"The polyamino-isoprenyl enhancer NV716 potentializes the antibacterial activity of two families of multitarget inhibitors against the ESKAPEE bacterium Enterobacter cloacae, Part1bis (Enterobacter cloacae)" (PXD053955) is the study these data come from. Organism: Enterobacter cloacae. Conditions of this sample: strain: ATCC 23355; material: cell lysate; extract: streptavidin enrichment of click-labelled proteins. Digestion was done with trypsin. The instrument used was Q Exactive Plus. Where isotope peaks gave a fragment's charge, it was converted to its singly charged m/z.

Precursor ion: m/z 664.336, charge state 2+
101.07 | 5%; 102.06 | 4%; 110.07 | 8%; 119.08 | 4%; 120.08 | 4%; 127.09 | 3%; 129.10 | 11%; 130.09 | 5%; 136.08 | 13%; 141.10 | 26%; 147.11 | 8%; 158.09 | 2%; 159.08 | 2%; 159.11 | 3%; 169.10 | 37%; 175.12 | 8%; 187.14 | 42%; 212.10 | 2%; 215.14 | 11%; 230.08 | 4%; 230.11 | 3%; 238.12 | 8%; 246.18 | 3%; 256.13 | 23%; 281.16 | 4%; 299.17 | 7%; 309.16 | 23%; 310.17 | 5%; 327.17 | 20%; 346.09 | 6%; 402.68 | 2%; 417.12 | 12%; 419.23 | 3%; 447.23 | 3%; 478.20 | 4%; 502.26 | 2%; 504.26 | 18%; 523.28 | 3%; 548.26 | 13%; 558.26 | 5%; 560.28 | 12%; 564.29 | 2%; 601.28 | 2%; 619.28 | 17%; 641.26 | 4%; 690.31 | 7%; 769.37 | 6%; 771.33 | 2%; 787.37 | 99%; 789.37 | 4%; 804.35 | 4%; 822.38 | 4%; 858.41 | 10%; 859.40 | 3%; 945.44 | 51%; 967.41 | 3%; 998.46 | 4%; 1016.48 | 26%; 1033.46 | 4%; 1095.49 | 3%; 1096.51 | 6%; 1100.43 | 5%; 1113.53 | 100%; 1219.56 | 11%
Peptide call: TLPASAPAN[Deamidated]GHYK, probability 99%
Calculated mass: 1326.6568 Da
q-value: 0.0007
Interpreted peaks: imm. H = 110.07, y1-H2O = 129.10, y1-NH3 = 130.09, imm. Y = 136.08, internal PA-CO = 141.10, y1 = 147.11, internal AS = 159.08, internal PA = 169.10, a2 = 187.14, internal ASA-H2O = 212.10, b2 = 215.14, internal ASA = 230.11, internal PAS-H2O = 238.12, internal PAS = 256.13, y2 = 310.17, internal PASA = 327.17, y3 = 447.23, y4 = 504.26, b6-H2O = 523.28, y11-H2O²⁺ = 548.26, y5 = 619.28, y6 = 690.31, y7 = 787.37, y8 = 858.41, y9 = 945.44, y10-H2O = 998.46, y10 = 1016.48, y11-NH3 = 1096.51, y11 = 1113.53